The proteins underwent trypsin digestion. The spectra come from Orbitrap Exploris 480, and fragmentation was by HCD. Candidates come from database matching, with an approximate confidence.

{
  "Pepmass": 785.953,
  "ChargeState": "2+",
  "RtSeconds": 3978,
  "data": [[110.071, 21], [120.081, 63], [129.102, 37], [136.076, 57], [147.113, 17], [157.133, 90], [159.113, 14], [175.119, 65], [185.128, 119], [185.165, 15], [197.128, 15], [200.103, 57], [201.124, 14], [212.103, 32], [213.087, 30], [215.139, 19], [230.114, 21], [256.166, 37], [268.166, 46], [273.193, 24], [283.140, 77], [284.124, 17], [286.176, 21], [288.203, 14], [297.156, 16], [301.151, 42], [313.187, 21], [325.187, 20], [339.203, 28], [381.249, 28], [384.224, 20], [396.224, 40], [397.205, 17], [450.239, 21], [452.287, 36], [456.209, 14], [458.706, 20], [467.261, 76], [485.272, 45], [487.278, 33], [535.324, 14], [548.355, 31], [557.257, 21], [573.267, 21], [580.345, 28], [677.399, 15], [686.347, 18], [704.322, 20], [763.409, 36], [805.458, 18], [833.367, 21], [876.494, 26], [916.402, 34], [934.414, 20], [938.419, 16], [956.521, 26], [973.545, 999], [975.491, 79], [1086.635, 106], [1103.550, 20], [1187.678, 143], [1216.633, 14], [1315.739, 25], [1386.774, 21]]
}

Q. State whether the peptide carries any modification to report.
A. None.

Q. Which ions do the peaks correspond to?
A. 175.12 = y1+ | 288.20 = y2+ | 548.36 = y4+ | 677.40 = y5+ | 805.46 = y6+ | 876.49 = y7+ | 973.55 = y8+ | 487.28 = y8++ | 1086.64 = y9+ | 1187.68 = y10+ | 1315.74 = y11+ | 1386.77 = y12+ | 185.13 = b2+ | 256.17 = b3+ | 384.22 = b4+ | 485.27 = b5+ | 956.52 = y8-NH3+ | 467.26 = b5-H2O+ | 580.35 = b6-H2O+ | 157.13 = a2+ | 197.13 = internal-TI-H2O | 200.10 = internal-AQ | 212.10 = internal-QT-H2O | 215.14 = internal-TI | 230.11 = internal-QT | 283.14 = internal-AQT-H2O | 297.16 = internal-PAQ | 301.15 = internal-AQT | 313.19 = internal-LAQ | 573.27 = internal-PAQEF | 686.35 = internal-PAQEFI | 120.08 = imm F

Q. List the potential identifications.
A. ALAQTIPAQEFIIR - 99%

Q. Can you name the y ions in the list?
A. y1, y2, y4, y5, y6, y7, y8, y9, y10, y11 and y12.

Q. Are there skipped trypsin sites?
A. None.